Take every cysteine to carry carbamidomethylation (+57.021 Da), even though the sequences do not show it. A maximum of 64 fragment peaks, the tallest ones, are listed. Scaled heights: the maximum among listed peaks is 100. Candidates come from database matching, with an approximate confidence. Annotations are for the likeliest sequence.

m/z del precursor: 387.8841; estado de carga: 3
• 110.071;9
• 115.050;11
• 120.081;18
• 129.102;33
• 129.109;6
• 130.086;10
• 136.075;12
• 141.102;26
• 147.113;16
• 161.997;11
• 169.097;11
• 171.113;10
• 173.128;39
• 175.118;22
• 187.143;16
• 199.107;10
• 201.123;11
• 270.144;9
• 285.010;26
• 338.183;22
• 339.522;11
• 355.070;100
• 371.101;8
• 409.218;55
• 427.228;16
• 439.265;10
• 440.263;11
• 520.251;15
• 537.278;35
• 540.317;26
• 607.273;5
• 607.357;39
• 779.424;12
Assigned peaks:
mz,ion
136.075,Y immonium
141.102,a2
169.097,b2
175.118,y1
270.144,b3
338.183,y2
409.218,y3
520.251,y4-NH3
537.278,y4
607.357,b5-H2O
779.424,y5
Call: APTLK[+114.0429]QAYR
Estimated probability: 0.99
Lower-ranked matches: -
Molecular formula: C51H84N16O15
Theoretical neutral mass: 1160.6302 Da
Matched intensity: 38%
Cleavages seen: 7 of 8
Protein match: Large neutral amino acids transporter small subunit 3 (Slc43a1, Q8BSM7)
Residues: 2-10
Stretches of unproven order: A1-P2

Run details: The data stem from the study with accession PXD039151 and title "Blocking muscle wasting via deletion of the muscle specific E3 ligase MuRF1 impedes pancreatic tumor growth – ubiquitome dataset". The sample analysed here came from Mus musculus. Sample details: material: tibialis anterior muscle (pooled); extract: diGly (K-ε-GG) ubiquitin remnant peptide enrichment. Digested with trypsin. The fragmentation method was HCD, and the measurements were made on Orbitrap Fusion Lumos.